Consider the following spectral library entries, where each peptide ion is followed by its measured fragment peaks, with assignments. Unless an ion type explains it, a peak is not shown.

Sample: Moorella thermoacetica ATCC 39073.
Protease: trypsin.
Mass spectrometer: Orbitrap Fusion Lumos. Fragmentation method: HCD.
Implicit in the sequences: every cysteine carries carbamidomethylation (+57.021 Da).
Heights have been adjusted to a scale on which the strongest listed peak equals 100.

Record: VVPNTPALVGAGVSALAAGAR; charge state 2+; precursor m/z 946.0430
1000.553(100) [y12+]
1380.798(89) [y16+]
1099.626(46) [y13+]
313.151(38) [int. PNT]
872.496(27) [y10+]
212.103(26) [int. PN]
1212.709(21) [y14+]
943.539(13) [y11+]
716.410(11) [y8+]
282.180(11) [int. PAL]
1481.850(8) [y17+]
1283.744(8) [y15+]
732.421(8) [y17-H2O++]
381.250(8) [int. PALV]
175.119(7) [y1+]
690.904(7) [y16++]
295.141(7) [int. PNT-H2O]
846.977(7) [y19++]
169.097(7) [int. PA]
481.242(6) [int. PNTPA]
837.970(6) [y19-H2O++]
412.223(6) [int. VPNT]
815.477(5) [y9+]
594.326(5) [int. PNTPAL]
629.379(5) [y7+]
285.157(5) [int. VGAG]
171.150(5) [a2+]
374.216(4) [y4+]
445.251(4) [y5+]
Match confidence: 99%

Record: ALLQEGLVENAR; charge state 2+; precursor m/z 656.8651
887.458(100) [y8+]
758.416(93) [y7+]
1015.517(61) [y9+]
588.311(36) [y5+]
185.129(35) [b2+]
157.134(33) [a2+]
1128.602(26) [y10+]
489.242(26) [y4+]
499.257(25) [y9-H2O++]
998.492(25) [y9-NH3+]
242.150(25) [int. LQ]
701.394(13) [y6+]
360.199(12) [y3+]
298.213(12) [b3+]
869.446(9) [y8-H2O+]
258.109(7) [int. QE]
175.119(6) [y1+]
997.513(6) [y9-H2O+]
371.192(6) [int. LQE]
246.155(4) [y2+]
741.385(3) [y7-NH3+]
499.752(3) [y9-NH3++]
508.260(3) [y9++]
870.436(3) [y8-NH3+]
428.214(2) [int. LQEG]
230.113(2) [int. QE-CO]
Match confidence: 99%